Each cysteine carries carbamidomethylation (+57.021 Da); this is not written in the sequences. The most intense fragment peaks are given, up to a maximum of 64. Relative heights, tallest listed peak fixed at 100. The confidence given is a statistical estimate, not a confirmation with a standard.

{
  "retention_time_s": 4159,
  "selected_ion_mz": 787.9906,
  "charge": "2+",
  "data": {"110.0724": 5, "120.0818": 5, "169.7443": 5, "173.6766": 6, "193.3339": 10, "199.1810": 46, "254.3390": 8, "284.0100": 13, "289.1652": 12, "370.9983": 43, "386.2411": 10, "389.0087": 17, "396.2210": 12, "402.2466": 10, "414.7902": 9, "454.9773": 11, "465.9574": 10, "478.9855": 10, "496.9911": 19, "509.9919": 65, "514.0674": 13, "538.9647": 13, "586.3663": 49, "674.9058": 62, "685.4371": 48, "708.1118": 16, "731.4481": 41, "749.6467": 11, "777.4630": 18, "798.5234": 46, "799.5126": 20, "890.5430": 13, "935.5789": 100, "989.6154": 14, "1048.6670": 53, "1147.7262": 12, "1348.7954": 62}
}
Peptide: ILGGSVLHLVLALRGG (99%)
PTMs: none
Calculated mass: 1573.9668 Da
Precursor error: -0.1 ppm
Backbone bonds with an ion: 10 of 15
Protein match: Ubiquitin-like protein NEDD8 (NEDD8, Q15843)
Residues: 61-76
Taxon: Homo sapiens
Peak assignments: 935.5789: y9 | 674.9058: y14^2 | 1348.7954: y14 | 1048.6670: y10 | 586.3663: y6 | 685.4371: y7 | 199.1810: a2 | 798.5234: y8 | 731.4481: y15^2 | 777.4630: b8 | 989.6154: b10 | 890.5430: b9 | 289.1652: y3 | 1147.7262: y11 | 402.2466: y4 | 110.0724: imm. H

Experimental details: The material is from Homo sapiens. Fragmented by HCD.